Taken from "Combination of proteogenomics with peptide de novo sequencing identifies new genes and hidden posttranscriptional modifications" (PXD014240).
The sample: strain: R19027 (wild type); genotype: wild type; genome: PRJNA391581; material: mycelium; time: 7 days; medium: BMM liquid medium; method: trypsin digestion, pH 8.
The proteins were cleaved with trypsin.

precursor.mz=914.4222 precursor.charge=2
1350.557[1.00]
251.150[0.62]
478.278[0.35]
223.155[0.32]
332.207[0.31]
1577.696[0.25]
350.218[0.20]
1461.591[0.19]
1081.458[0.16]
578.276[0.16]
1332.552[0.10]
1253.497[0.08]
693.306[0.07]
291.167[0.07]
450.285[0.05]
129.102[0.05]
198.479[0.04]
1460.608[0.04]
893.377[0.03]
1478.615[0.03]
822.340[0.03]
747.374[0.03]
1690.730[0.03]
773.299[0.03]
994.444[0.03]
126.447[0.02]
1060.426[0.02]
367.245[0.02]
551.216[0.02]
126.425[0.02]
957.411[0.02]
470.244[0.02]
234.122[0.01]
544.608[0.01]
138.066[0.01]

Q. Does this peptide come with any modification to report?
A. No modifications to list.

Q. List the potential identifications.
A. HLVQPGDSTAEDTGEGSK [0.99]

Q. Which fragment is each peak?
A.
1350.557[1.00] y14
251.150[0.62] b2
478.278[0.35] b4
223.155[0.32] a2
332.207[0.31] b3-18
1577.696[0.25] y16
350.218[0.20] b3
1461.591[0.19] y15-17
1081.458[0.16] y11
578.276[0.16] y6
1332.552[0.10] y14-18
1253.497[0.08] y13
693.306[0.07] y7
291.167[0.07] y3
450.285[0.05] unknown
129.102[0.05] y1-18
198.479[0.04] unknown
1460.608[0.04] y15-18
893.377[0.03] y9
1478.615[0.03] y15
822.340[0.03] y8
747.374[0.03] b7
1690.730[0.03] unknown
773.299[0.03] unknown
994.444[0.03] y10
126.447[0.02] unknown
1060.426[0.02] unknown
367.245[0.02] unknown
551.216[0.02] unknown
126.425[0.02] unknown
957.411[0.02] unknown
470.244[0.02] unknown
234.122[0.01] unknown
544.608[0.01] unknown
138.066[0.01] unknown

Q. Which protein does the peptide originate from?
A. Amino acid transporter transmembrane domain-containing protein (SMACR_02631, A0A8S9A628), residues 177 to 194.

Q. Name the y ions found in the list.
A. y3, y6, y7, y8, y9, y10, y11, y13, y14, y15 and y16.

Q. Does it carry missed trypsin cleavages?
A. No missed cleavages.

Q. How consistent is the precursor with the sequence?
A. Calculated m/z: 914.4214; error: +0.9 ppm.